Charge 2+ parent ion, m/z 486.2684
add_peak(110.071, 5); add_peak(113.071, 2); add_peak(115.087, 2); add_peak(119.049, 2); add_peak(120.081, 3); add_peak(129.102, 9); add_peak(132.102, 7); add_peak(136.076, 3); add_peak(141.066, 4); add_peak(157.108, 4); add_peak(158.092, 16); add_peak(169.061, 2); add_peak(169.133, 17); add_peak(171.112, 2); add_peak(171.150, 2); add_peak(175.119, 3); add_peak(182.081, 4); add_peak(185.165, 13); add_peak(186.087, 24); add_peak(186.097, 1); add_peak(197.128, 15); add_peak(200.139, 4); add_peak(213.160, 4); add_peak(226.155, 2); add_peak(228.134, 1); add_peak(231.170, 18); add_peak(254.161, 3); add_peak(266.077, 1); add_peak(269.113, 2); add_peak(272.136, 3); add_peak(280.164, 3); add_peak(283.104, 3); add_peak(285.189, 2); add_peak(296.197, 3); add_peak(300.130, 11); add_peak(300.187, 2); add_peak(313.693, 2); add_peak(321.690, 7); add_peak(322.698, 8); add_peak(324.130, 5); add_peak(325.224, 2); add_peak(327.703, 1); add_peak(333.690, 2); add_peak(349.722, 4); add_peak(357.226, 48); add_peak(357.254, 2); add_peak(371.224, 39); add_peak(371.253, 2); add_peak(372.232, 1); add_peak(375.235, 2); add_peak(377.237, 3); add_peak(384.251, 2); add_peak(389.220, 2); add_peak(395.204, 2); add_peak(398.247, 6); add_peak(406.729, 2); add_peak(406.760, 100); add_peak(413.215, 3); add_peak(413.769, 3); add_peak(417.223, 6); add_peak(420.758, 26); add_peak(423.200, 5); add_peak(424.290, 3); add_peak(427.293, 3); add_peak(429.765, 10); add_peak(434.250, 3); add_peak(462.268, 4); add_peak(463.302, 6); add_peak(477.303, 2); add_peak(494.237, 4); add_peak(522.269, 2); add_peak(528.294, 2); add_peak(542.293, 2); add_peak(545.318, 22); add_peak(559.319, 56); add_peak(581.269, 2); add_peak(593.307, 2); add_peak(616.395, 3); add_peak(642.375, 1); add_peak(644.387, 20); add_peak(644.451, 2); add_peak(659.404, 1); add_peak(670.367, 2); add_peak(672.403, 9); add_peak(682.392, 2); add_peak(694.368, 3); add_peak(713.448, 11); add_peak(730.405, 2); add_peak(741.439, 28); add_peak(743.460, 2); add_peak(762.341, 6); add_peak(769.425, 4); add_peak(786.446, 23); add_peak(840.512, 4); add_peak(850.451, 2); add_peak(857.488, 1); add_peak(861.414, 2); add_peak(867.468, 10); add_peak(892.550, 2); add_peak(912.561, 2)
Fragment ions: y1 +R at 175.12; y3 +SL at 375.24; y4 +S at 462.27; y5 +P at 559.32; y5(2+) at 280.16; y6 +L at 672.40; y7 +N at 786.45; y8 +A at 857.49; b2 +NA at 186.09; b3 +N at 300.13; b4 +L at 413.22; y1-H2O at 157.11; y3-H2O at 357.23; y5-NH3 at 542.29; y6-H2O(2+) at 327.70; y7-NH3 at 769.43; b2-NH3 at 169.06; b3-NH3 at 283.10; b4-H2O at 395.20; a2 at 158.09; a3 at 272.14
Hits:
#1 NANLPSSLR (firm)
Molecular formula: C40H70N14O14
Calculated mass: 970.5196 Da
Precursor mass error: +2.7 ppm
Explained intensity: 30%
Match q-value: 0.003
Protein's organism: Homo sapiens
Neutral mass: 970.522 Da
Order not fixed by the main ion series: S7-L8
Looks chimeric with: RPYKPVVL, 2+, precursor 486.31. Ions: y1 at 132.10; y2 at 231.17; b2 at 254.16; b3 at 417.22; y4 at 427.29; b4 at 545.32; b5 at 642.38; b6 at 741.44; b7 at 840.51

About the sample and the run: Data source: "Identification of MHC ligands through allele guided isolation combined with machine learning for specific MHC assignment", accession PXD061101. The sample derives from Homo sapiens. Sample details: strain: LP-1; material: cell line MHC class I immunopeptides; extract: sequential acetonitrile elution (mix). Note that the peptides were measured with no protease digestion. Tandem mass spectra were obtained on Q Exactive by means of HCD fragmentation.